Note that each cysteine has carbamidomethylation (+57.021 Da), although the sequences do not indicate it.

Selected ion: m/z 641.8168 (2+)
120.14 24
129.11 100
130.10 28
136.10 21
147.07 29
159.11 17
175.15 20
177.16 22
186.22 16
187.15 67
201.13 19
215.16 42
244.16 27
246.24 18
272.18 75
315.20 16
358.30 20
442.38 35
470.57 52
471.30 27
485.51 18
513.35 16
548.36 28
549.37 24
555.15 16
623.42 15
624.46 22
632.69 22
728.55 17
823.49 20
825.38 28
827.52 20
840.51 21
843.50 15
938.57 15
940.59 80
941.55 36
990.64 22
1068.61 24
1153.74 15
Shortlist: {"DVGAPDEQLNPK": "near certain, 99%"}
Modifications: none
Precursor error: -0.8 ppm
Share of listed intensity explained: 60%
Cleavages seen: 8 of 11
Neutral mass: 1281.619 Da
Stretches of unproven order: D1-V2, E7-Q8, N10-P11
Assignments:
| m/z | ion |
|---|---|
| 129.11 | y1-H2O |
| 940.59 | y8 |
| 272.18 | b3 |
| 187.15 | a2 |
| 470.57 | y8++ |
| 215.16 | b2 |
| 941.55 | y8 13C |
| 147.07 | y1 |
| 825.38 | y7-H2O |
| 244.16 | a3 or y2 |
| 471.30 | y4 |
| 1068.61 | y10 |
| 632.69 | parent-H2O++ |
| 358.30 | y3 |
| 728.55 | y6 |
| 555.15 | b6 |
| 315.20 | a4 |
| 843.50 | y7 |

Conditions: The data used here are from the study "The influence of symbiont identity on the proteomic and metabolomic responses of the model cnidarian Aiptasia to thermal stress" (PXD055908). Species of origin: Exaiptasia diaphana. Recorded for this sample: material: host tissue fraction (symbionts removed). Digested with trypsin. Fragmentation by HCD; spectra measured on Orbitrap Fusion Lumos. Fragment m/z values are accurate only to about 0.5.